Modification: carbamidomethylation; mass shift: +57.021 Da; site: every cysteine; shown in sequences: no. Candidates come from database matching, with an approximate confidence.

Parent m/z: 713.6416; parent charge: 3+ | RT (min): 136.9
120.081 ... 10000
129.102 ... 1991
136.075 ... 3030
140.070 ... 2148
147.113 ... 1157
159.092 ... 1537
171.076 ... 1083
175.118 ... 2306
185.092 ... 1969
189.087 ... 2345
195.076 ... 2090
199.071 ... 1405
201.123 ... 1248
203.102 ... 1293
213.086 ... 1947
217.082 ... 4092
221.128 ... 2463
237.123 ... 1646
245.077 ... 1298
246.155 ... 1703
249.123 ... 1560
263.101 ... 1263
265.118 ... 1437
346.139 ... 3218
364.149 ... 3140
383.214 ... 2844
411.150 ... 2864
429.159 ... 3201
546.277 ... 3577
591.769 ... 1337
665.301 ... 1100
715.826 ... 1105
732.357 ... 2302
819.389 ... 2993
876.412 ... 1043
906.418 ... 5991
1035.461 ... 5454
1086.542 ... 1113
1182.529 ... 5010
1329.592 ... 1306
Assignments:
- y(1)+, 175.118
- y(2)+, 246.155
- y(3)+, 383.214
- y(4)+, 546.277
- y(5)+, 732.357
- y(6)+, 819.389
- y(7)+, 906.418
- y(8)+, 1035.461
- y(9)+, 1182.529
- y(9)++, 591.769
- y(10)+, 1329.592
- y(10)++, 665.301
- y(11)++, 715.826
- b(2)-H2O+, 213.086
- b(4)-H2O+, 429.159
- a(2)+, 203.102
- int TD-CO, 189.087
- int TD-H2O, 199.071
- int TD, 217.082
- int TF-CO, 221.128
- int TF, 249.123
- int FD, 263.101
- int DTF-H2O, 346.139
- int DTF, 364.149
- imm F, 120.081
- imm Y, 136.075
- imm W, 159.092
First choice: ETDTFDTFFESSWYHAR - 0.99
Modifications: none | Error: +0.6 ppm | Bond coverage: 11 of 16 | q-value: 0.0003 | Precursor neutral mass: 2137.903 Da

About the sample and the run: Proteolysis: trypsin.